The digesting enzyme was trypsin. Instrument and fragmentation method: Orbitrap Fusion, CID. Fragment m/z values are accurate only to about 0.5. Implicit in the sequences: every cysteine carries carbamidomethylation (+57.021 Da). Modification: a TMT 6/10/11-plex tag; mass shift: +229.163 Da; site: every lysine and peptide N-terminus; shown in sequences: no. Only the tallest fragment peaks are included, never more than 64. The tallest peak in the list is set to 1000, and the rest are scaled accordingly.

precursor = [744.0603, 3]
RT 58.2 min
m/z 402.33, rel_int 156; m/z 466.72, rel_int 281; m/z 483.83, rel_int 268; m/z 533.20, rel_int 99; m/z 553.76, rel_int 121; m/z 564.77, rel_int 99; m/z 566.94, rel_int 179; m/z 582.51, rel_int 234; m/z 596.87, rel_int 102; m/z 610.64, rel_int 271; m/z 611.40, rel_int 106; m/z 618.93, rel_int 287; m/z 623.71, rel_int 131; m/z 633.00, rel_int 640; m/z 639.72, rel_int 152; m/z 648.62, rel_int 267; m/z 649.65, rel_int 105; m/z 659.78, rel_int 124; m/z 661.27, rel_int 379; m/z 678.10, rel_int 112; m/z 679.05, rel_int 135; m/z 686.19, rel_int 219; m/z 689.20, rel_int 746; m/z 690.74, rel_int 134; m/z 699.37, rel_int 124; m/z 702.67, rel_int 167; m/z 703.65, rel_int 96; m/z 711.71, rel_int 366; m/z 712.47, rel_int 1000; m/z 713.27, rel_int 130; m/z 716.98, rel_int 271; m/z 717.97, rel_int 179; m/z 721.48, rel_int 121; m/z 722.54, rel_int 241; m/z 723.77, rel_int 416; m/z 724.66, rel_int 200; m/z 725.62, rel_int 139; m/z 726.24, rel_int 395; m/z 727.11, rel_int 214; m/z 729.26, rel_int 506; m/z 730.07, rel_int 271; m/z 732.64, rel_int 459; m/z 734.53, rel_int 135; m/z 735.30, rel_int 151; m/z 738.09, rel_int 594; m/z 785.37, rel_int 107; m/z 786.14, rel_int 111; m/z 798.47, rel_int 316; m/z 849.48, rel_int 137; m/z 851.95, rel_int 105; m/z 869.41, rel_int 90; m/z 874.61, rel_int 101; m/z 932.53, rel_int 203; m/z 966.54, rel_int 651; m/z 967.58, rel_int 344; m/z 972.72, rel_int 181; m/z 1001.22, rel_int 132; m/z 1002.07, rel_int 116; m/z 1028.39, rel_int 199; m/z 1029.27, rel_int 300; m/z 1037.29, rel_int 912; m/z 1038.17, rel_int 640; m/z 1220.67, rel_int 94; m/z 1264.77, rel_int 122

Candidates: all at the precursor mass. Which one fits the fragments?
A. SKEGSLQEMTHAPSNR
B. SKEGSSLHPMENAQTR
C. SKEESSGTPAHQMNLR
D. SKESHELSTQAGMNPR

Option C. Number of matched b and y ions: 5 for A, 5 for B, 18 for C and 5 for D.

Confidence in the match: almost certain, 99%
Fragment ions: 402.33 is y3, 533.20 is y4, 661.27 is y5, 798.47 is y6, 869.41 is y7, 966.54 is y8, 483.83 is y8^2+, 932.53 is b4, 582.51 is b7^2+, 1264.77 is b8, 633.00 is b8^2+, 716.98 is b10^2+, 849.48 is b12^2+, 566.94 is b12^3+, 610.64 is b13^3+, 648.62 is b14^3+, 738.09 is prec-18^3+, 967.58 is y8 isotope